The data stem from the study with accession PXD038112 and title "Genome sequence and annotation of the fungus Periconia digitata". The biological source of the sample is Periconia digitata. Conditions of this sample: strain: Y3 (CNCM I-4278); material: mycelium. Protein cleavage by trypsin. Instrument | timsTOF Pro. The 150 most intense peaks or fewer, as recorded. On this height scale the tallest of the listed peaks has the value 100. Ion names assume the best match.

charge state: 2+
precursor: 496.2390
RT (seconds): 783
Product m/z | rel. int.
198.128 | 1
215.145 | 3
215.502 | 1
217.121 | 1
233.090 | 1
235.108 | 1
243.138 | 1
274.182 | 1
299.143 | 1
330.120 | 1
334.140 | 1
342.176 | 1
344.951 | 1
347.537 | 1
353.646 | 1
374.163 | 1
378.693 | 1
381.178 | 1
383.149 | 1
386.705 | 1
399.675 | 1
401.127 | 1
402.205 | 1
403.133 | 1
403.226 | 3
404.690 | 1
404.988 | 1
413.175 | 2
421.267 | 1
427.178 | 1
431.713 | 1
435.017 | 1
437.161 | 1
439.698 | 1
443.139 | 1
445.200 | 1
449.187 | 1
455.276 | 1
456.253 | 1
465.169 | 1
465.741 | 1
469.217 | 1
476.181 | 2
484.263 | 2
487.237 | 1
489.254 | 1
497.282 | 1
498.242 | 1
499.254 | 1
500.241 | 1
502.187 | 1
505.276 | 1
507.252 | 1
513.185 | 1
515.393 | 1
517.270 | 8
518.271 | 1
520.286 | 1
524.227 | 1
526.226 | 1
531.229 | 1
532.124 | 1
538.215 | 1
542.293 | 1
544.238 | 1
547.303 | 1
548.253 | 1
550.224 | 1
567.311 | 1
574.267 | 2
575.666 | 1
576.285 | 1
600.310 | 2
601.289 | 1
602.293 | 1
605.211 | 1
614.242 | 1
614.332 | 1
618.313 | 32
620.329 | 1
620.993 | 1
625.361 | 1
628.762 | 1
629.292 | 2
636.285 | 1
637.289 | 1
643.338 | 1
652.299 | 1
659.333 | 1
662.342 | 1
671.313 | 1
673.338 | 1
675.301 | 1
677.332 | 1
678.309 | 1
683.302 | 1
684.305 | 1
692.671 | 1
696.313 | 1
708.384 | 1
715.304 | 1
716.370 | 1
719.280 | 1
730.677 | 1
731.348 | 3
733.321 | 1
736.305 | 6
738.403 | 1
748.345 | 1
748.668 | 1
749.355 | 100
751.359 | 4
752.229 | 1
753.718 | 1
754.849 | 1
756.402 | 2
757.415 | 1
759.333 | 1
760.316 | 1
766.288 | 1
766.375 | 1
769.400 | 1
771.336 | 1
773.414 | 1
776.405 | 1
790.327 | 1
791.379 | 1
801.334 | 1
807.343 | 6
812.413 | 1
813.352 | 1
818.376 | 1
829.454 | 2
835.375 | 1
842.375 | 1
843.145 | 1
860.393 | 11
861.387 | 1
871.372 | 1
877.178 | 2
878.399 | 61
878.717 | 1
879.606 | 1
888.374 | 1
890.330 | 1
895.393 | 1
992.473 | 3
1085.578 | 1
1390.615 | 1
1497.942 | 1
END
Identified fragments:
274.182 y2
403.226 y3
439.698 y7^2
476.181 EMTN internal
487.237 parent-H2O^2
499.254 y4-H2O
500.241 y4-NH3
517.270 y4
518.271 y4 13C
600.310 y5-H2O
601.289 y5-NH3
618.313 y5
731.348 y6-H2O
749.355 y6
860.393 y7-H2O
878.399 y7
Best hit: IEMTNEVR
Probability: 0.99
Alternatives: n/a
Mods: none | Chemical formula: C40H70N12O15S | Calculated monoisotopic mass: 990.4804 Da | Error: -17.1 ppm | Cleavages seen: 6 of 7 | Protein's organism: Periconia digitata